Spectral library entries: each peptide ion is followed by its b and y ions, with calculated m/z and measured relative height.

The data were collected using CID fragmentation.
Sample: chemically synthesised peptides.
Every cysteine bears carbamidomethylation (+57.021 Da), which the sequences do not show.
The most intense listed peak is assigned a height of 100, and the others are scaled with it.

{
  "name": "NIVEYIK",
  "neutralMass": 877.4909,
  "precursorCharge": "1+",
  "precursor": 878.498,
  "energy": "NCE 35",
  "mz_array": [619.309, 732.393, 651.371, 456.245, 423.260, 552.303, 327.203, 764.455],
  "intensity_array": [100, 87, 34, 31, 29, 26, 10, 9],
  "assignment": ["b5", "b6", "y5", "b4", "y3", "y4", "b3", "y6"]
}

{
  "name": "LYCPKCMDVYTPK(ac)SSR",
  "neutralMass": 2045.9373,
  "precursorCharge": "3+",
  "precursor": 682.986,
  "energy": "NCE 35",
  "mz_array": [616.341, 665.785, 584.253, 716.309, 717.389, 885.902, 880.452, 359.198, 437.185, 308.674, 1167.500, 440.730, 662.333, 805.887, 1068.431, 1094.548, 893.404, 519.289, 849.888, 534.238, 1330.563, 277.155, 349.183, 547.777, 693.313, 490.264, 764.835, 1431.611, 822.364, 260.148, 613.298, 936.920, 967.434, 979.521, 262.151, 411.685, 953.404, 757.361],
  "intensity_array": [100, 88, 61, 59, 58, 35, 33, 25, 25, 19, 17, 15, 15, 13, 13, 13, 11, 10, 10, 8, 8, 6, 6, 6, 6, 5, 5, 5, 4, 3, 3, 3, 3, 3, 2, 2, 2, 1],
  "assignment": ["y5", "b10 2+", "b9 2+", "b11 2+", "y6", "y14 2+", "y7", "y6 2+", "b3", "y5 2+", "b9", "y7 2+", "b5", "y13 2+", "b8", "y9", "b14 2+", "y4", "b13 2+", "b4", "b10", "b2", "y3", "y9 2+", "y11 2+", "y8 2+", "b12 2+", "b11", "b6", "y4 2+", "y10 2+", "b15 2+", "y15 2+", "y8", "y2", "b6 2+", "b7", "y12 2+"]
}

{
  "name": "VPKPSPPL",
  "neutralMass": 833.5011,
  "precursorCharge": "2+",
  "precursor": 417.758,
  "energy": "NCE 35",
  "mz_array": [368.224, 735.440, 352.211, 326.207, 638.387, 229.155, 510.292, 606.361, 509.308, 325.223, 197.128, 303.684],
  "intensity_array": [100, 22, 19, 16, 14, 12, 9, 9, 7, 5, 4, 4],
  "assignment": ["y7 2+", "y7", "b7 2+", "y3", "y6", "y2", "y5", "b6", "b5", "b3", "b2", "b6 2+"]
}

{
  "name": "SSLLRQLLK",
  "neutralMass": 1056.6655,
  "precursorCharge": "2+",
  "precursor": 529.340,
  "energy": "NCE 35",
  "mz_array": [911.567, 798.483, 385.766, 442.308, 770.525, 657.441, 260.197, 685.399, 883.609, 557.341, 485.824, 501.340, 399.745, 373.281, 288.155, 456.287, 175.071, 343.203, 401.239],
  "intensity_array": [100, 58, 30, 20, 20, 16, 15, 15, 13, 10, 8, 8, 7, 5, 3, 3, 1, 1, 1],
  "assignment": ["b8", "b7", "y6 2+", "y7 2+", "y6", "y5", "y2", "b6", "y7", "b5", "y8 2+", "y4", "b7 2+", "y3", "b3", "b8 2+", "b2", "b6 2+", "b4"]
}

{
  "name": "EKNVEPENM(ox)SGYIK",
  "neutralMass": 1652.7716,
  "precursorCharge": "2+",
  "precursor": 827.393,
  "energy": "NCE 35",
  "mz_array": [1054.487, 1183.530, 600.299, 1396.641, 1282.598, 762.872, 471.256, 567.314, 1087.472, 1394.589, 1507.673, 258.145, 372.188, 697.352, 714.349, 754.340, 423.260, 480.282, 957.435],
  "intensity_array": [100, 32, 16, 11, 8, 6, 4, 3, 3, 3, 3, 2, 2, 2, 2, 2, 1, 1, 1],
  "assignment": ["y9", "y10", "b5", "y12", "y11", "y13 2+", "b4", "y5", "b9", "b12", "b13", "b2", "b3", "b6", "y6", "b13 2+", "y3", "y4", "y8"]
}

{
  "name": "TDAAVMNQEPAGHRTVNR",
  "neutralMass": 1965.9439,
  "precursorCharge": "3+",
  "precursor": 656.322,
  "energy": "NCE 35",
  "mz_array": [755.371, 804.905, 689.850, 840.423, 875.942, 504.278, 568.800, 632.829, 359.156, 458.225, 288.119, 589.265, 645.379, 217.082, 831.367, 933.455, 960.409, 420.233, 910.497],
  "intensity_array": [100, 52, 29, 23, 21, 13, 11, 9, 6, 6, 5, 5, 5, 3, 3, 2, 2, 1, 1],
  "assignment": ["y13 2+", "y14 2+", "y12 2+", "y15 2+", "y16 2+", "y9 2+", "y10 2+", "y11 2+", "b4", "b5", "b3", "b6", "y5", "b2", "b8", "y17 2+", "b9", "y7 2+", "y8"]
}

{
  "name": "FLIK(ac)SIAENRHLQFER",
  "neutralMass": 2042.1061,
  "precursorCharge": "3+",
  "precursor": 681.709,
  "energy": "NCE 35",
  "mz_array": [891.984, 750.389, 835.442, 650.331, 550.291, 261.160, 706.873, 948.526, 614.813, 935.005, 692.373, 544.349, 579.289, 732.920, 374.244, 607.848, 631.381, 744.465, 796.949, 829.432, 493.270, 676.378],
  "intensity_array": [100, 74, 34, 18, 11, 10, 8, 7, 6, 6, 4, 3, 3, 3, 2, 2, 2, 2, 2, 2, 1, 1],
  "assignment": ["y14 2+", "y12 2+", "y13 2+", "y10 2+", "y8 2+", "b2", "y11 2+", "y15 2+", "y9 2+", "b15 2+", "y5", "b4", "y4", "b12 2+", "b3", "b10 2+", "b5", "b6", "b13 2+", "y6", "y7 2+", "b11 2+"]
}

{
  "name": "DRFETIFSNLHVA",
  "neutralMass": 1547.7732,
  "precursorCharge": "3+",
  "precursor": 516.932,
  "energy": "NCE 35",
  "mz_array": [394.208, 762.378, 787.410, 640.341, 455.227, 649.294, 381.693, 498.743, 439.266, 553.309, 730.370, 320.674, 326.182, 680.836, 555.764, 612.306, 548.246, 450.751, 909.446, 189.123, 325.151, 501.274, 277.158],
  "intensity_array": [100, 64, 62, 46, 42, 35, 27, 19, 16, 16, 15, 8, 8, 8, 7, 7, 6, 5, 5, 3, 3, 3, 1],
  "assignment": ["y7 2+", "b6", "y7", "y6", "b7 2+", "b5", "b6 2+", "b8 2+", "y4", "y5", "b12 2+", "y6 2+", "y3", "b11 2+", "b9 2+", "b10 2+", "b4", "y8 2+", "b7", "y2", "b5 2+", "y9 2+", "y5 2+"]
}

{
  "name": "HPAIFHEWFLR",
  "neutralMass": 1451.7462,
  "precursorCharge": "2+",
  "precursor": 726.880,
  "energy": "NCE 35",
  "mz_array": [658.351, 1218.642, 1147.605, 235.119, 288.203, 1034.521, 621.351, 887.452, 609.825, 566.309, 703.367, 750.393, 832.410, 1315.695, 574.306, 517.764, 1278.642, 419.240, 1018.489, 435.271, 444.230, 639.825, 352.187, 509.748, 583.283, 1165.558],
  "intensity_array": [100, 54, 29, 20, 17, 16, 13, 13, 11, 6, 6, 6, 6, 6, 5, 4, 4, 3, 3, 2, 2, 2, 1, 1, 1, 1],
  "assignment": ["y10 2+", "y9", "y8", "b2", "y2", "y7", "y4", "y6", "y9 2+", "b5", "b6", "y5", "b7", "y10", "y8 2+", "y7 2+", "b10", "b4", "b8", "y3", "y6 2+", "b10 2+", "b6 2+", "b8 2+", "b9 2+", "b9"]
}

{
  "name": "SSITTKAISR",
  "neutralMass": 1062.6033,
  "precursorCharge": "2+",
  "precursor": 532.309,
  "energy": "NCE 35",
  "mz_array": [446.272, 776.462, 675.415, 389.203, 574.367, 445.253, 488.793, 375.235, 689.383, 889.547, 262.151, 175.071, 288.155, 802.467, 338.211, 618.346, 490.251, 345.195, 401.737],
  "intensity_array": [100, 91, 78, 62, 53, 49, 26, 25, 22, 15, 14, 10, 9, 9, 7, 7, 4, 2, 2],
  "assignment": ["y4", "y7", "y6", "b4", "y5", "b9 2+", "y9 2+", "y3", "b7", "y8", "y2", "b2", "b3", "b8", "y6 2+", "b6", "b5", "b7 2+", "b8 2+"]
}

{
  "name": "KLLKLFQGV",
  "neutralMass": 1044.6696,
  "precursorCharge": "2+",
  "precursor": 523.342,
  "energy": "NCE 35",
  "mz_array": [917.582, 804.498, 691.414, 596.449, 743.518, 355.270, 483.365, 436.292, 450.235, 871.576, 464.803, 242.186, 563.319, 303.166, 175.108, 372.263, 928.598, 459.295],
  "intensity_array": [100, 96, 33, 26, 26, 24, 24, 22, 21, 16, 15, 12, 11, 9, 6, 2, 2, 1],
  "assignment": ["y8", "y7", "y6", "b5", "b6", "b3", "b4", "b7 2+", "y4", "b7", "b8 2+", "b2", "y5", "y3", "y2", "b6 2+", "b8", "y8 2+"]
}